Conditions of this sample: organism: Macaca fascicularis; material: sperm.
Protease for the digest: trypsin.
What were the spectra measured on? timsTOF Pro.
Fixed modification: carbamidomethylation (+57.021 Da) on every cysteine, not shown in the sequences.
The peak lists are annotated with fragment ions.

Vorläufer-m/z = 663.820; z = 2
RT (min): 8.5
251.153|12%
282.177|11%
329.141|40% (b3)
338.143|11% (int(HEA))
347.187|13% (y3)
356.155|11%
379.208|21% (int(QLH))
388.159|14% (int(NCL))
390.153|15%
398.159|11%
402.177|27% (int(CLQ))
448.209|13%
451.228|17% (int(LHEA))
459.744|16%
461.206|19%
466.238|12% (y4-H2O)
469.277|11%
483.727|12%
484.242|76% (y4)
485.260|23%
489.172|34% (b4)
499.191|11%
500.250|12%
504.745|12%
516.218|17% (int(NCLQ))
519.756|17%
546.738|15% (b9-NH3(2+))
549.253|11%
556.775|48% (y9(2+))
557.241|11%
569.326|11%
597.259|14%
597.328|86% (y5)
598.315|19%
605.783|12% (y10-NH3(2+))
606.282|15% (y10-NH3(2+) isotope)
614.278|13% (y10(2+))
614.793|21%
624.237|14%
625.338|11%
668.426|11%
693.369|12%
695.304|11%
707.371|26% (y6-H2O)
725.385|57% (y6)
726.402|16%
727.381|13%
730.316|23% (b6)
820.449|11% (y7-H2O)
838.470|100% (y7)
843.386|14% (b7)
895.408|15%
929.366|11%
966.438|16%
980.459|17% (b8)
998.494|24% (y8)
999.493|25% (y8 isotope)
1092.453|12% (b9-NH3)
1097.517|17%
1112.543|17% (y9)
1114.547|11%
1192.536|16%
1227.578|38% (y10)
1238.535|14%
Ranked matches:
- VDNCLQLHEAK, high, 99%
Modified residues: only the fixed ones
Share of listed intensity explained: 63%
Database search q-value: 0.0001
Observed mass: 1325.625 Da
Specificity: one end was not made by the enzyme